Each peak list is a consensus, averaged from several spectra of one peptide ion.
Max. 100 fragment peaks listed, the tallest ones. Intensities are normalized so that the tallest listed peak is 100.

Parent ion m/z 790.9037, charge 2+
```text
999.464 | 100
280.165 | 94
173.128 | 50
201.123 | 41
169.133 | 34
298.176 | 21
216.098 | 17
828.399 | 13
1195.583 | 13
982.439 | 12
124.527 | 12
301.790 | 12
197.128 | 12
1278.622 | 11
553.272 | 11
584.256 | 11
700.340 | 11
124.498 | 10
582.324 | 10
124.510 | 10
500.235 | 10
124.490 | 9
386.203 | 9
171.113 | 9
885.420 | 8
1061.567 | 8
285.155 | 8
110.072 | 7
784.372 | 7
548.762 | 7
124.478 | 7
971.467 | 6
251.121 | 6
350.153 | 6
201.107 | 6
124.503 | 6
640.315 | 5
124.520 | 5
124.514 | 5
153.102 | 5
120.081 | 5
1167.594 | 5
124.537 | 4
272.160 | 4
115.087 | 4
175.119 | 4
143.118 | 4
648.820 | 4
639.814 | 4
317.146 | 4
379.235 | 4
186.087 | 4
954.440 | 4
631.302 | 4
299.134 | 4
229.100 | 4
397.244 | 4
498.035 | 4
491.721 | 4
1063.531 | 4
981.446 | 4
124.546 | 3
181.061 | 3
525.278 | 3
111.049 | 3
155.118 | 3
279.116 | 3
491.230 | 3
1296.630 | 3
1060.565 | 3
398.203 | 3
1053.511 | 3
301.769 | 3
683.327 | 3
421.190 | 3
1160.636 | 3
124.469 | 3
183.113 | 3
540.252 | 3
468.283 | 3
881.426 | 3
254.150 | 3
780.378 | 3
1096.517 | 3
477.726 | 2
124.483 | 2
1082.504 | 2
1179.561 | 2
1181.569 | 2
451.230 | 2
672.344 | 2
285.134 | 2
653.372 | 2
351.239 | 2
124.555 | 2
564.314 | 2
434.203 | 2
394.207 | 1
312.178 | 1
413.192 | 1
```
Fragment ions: y1 (175.119) | y2 (312.178) | y5 (653.372) | b2 (279.116) | b3 (350.153) | b4 (421.190) | a2 (251.121) | Imm-H (110.072) | Imm-F (120.081)
Call: MFAAVGN(deam)HVVELHR (prob. 90%)
Bond coverage: 6 of 13; Organism: Escherichia coli; Order not shown by the fragments: M1-F2, V5-V9, V10-L12

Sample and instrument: Derived from Escherichia coli. Fragmentation = HCD.